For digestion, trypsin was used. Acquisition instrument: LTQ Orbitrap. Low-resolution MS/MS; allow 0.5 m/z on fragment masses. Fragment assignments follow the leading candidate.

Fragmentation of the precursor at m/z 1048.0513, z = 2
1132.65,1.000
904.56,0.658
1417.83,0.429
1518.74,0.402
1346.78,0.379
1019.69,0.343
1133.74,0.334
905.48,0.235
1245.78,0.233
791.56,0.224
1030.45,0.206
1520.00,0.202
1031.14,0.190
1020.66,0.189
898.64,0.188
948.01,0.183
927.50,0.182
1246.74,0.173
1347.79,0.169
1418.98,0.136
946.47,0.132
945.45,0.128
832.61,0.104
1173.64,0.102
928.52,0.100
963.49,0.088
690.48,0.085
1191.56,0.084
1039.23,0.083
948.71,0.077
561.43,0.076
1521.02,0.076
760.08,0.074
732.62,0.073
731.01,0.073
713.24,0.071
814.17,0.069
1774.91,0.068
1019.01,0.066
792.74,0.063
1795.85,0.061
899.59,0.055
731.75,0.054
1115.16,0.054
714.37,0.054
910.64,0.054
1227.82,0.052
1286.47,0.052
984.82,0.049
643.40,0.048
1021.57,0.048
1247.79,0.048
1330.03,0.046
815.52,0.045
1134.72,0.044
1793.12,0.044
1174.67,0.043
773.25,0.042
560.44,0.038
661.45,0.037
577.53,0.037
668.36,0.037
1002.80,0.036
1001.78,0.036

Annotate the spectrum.
560.44: b5-NH3, 561.43: y4, 661.45: b6-NH3, 690.48: y5, 760.08: y13^2, 791.56: y6, 792.74: y6 isotope, 832.61: y14-H2O^2 or b8-H2O, 898.64: y15^2, 904.56: y7, 905.48: y7 isotope, 945.45: b9-H2O, 946.47: b9-NH3, 948.01: y16^2, 963.49: b9, 1019.69: y8, 1020.66: y8 isotope, 1039.23: prec-H2O^2, 1132.65: y9, 1133.74: y9 isotope, 1173.64: b11-H2O, 1191.56: b11, 1227.82: y10-H2O, 1245.78: y10, 1246.74: y10 isotope, 1346.78: y11, 1347.79: y11 isotope, 1417.83: y12, 1418.98: y12 isotope, 1518.74: y13, 1774.91: b16-H2O, 1795.85: y15

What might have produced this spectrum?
{"SLVNYTATILDLTEEEKR": "99%"}

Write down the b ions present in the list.
b9 and b11.

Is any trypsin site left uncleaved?
n = 1; after K17.

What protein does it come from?
Uncharacterized protein YMR196W (YMR196W, Q04336), residues 984 to 1001.

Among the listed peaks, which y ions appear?
y4, y5, y6, y7, y8, y9, y10, y11, y12, y13, y15 and y16.